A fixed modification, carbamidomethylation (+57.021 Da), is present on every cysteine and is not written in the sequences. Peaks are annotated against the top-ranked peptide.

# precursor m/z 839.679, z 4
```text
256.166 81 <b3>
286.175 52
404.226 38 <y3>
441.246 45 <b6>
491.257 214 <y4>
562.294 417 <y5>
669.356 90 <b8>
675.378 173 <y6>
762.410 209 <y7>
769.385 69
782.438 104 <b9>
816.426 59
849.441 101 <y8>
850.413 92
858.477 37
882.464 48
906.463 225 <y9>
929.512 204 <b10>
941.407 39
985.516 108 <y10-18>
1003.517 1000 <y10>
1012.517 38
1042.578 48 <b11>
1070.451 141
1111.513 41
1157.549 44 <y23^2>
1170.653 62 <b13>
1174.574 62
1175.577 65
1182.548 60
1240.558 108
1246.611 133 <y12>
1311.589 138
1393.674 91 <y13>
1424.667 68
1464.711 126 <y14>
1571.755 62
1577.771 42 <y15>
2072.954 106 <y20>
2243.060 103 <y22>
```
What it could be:
1) IAAAGGIDLFLAGLGEDGHLAFNEPGSSLASQTR - very high
Mods: none
Calculated monoisotopic mass: 3354.6844 Da
Matched intensity: 76%
Bonds covered: 21 of 33
Observed mass: 3354.687 Da
Order not fixed by the main ion series: I1-A3, A4-G6, I7-D8, G15-H19, N23-E24, Q32-R34

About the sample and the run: The analysed material came from Sordaria macrospora. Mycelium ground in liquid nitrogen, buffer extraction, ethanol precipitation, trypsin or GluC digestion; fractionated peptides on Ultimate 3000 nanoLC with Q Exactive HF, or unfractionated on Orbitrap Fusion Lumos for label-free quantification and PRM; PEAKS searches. The sample: strain: R19027 (wild type); genotype: wild type; genome: PRJNA391581; material: mycelium; time: 7 days; medium: BMM liquid medium; method: trypsin digestion, pH 8. Enzymatic digestion was performed using trypsin.